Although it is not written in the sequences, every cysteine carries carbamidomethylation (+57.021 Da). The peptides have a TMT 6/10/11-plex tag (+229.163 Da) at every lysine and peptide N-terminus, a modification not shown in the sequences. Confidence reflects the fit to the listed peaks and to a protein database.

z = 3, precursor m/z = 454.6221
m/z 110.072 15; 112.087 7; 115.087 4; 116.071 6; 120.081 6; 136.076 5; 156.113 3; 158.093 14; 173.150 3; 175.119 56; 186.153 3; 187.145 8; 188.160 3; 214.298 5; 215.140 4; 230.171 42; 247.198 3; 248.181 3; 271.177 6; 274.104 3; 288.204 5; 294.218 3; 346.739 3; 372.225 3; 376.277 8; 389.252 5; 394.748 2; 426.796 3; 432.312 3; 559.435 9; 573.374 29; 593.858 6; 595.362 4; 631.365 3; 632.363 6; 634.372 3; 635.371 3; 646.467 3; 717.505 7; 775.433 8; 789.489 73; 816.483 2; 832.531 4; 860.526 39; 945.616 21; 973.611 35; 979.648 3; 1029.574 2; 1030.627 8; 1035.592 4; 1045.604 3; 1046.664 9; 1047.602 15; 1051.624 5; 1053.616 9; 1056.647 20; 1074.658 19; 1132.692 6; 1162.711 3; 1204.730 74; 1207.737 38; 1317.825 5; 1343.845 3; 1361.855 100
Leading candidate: KSDALTLR
Confidence: confident, 99%
Mods: only the fixed ones
Formula: C54[13C]8H110N14[15N]2O17
Precursor mass error: +0.1 ppm
Cleavages seen: 6 of 7
Organism: Homo sapiens
Observed mass: 1360.844 Da
Order not fixed by the main ion series: S2-D3
Ions assigned:
1361.855: prec
789.489: b3
175.119: y1
230.171: whole tag
860.526: b4
973.611: b5
573.374: y5
945.616: a5
1056.647: b6-H2O
1074.658: b6
158.093: y1-NH3
1046.664: a6
559.435: a1
187.145: LT-CO internal
775.433: y7
112.087: imm R-NH3
271.177: y2-NH3
288.204: y2
389.252: y3
832.531: a4
215.140: LT internal
294.218: b1²⁺
372.225: y3-NH3
646.467: a2
274.104: SDA internal

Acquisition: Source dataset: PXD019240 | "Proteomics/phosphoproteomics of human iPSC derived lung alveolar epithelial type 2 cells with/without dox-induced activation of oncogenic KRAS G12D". Species: Homo sapiens. Conditions of this sample: strain: iPSC line with NKX2-1 GFP and SFTPC tdTomato reporters; material: iPSC-derived alveolar epithelial type 2 cells; genotype: doxycycline-inducible KRAS G12D in AAVS1; extract: whole proteome; tmt mix: doxycycline vs vehicle. Protease used: trypsin. Instrument = Q Exactive HF-X. Where isotope peaks gave a fragment's charge, it was converted to its singly charged m/z.